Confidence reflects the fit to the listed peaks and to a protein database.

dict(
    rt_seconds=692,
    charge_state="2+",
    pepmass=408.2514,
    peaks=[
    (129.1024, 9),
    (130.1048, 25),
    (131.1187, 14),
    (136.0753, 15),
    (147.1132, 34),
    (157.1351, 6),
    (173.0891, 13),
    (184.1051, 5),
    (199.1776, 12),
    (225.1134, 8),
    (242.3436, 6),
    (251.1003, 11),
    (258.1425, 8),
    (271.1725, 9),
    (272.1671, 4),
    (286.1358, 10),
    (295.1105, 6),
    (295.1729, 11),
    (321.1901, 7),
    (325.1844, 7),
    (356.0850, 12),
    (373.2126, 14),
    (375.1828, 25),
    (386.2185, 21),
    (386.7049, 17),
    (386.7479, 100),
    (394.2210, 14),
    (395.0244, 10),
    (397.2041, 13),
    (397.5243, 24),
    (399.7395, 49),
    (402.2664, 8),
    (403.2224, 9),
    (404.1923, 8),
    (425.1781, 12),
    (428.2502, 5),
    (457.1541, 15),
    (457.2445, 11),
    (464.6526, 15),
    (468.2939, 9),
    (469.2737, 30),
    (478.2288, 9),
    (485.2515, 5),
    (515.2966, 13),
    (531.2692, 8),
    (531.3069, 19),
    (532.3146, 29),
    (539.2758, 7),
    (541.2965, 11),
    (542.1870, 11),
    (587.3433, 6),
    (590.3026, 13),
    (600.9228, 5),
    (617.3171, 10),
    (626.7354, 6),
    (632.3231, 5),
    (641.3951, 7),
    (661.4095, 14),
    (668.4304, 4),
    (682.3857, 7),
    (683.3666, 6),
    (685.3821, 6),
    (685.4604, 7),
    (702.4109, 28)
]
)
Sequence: IK(carb)EIAAK (80%) / (carb)-IKEIAAK (10%)
Interpreted peaks for the leading candidate: 147.1132 -> y1, 402.2664 -> y4, 531.3069 -> y5, 702.4109 -> y6, 129.1024 -> y1-H2O, 685.3821 -> y6-NH3, 397.2041 -> b3-NH3, 399.7395 -> parent-NH3++

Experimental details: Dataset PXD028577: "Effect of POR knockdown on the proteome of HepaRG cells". The biological source of the sample is Homo sapiens. Conditions of this sample: strain: HepaRG; material: differentiated HepaRG cells. Proteolysis was carried out with trypsin. Acquired on 6550 iFunnel Q-TOF LC/MS.